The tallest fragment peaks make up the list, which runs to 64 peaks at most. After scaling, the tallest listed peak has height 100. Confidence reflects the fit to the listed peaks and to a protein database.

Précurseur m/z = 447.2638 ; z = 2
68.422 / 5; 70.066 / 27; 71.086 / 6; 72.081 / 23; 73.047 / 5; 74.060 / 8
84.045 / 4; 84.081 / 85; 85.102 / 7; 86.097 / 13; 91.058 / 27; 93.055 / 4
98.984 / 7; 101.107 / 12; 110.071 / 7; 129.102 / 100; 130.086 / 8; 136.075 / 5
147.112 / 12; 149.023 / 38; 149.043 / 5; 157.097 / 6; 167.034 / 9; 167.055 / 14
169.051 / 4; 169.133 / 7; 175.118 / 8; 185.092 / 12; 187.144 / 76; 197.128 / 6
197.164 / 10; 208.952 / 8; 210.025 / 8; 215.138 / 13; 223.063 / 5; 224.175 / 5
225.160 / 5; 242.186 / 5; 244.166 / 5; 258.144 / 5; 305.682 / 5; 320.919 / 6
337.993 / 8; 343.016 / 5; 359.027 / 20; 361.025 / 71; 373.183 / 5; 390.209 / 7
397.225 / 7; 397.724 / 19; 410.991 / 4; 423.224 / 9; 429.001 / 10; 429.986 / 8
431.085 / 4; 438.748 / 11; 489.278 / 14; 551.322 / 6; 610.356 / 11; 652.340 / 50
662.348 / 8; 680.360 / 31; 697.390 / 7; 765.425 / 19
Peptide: KLYVTGGR
ID confidence: high
Lower-ranked matches: none in contention
Modifications: none; Monoisotopic mass: 892.5131 Da; Explained intensity: 28%; Cleavages seen: 5 of 7; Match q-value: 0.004; Measured neutral mass: 892.513 Da; Cleavage: one end was not made by the enzyme; Stretches of unproven order: T5-G7
Labelled peaks:
ion	m/z
y1	175.118
y4	390.209
y5	489.278
y6	652.340
y7	765.425
b2	242.186
y4-NH3	373.183
b2-H2O	224.175
b2-NH3	225.160
a1	101.107
precursor-NH3²⁺	438.748
imm V	72.081
imm T	74.060
imm K-NH3	84.081
imm L/I	86.097
imm Y	136.075

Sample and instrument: Species in the dataset: Homo sapiens and Mus musculus. The proteins had been digested by trypsin. Instrument of acquisition: Q Exactive.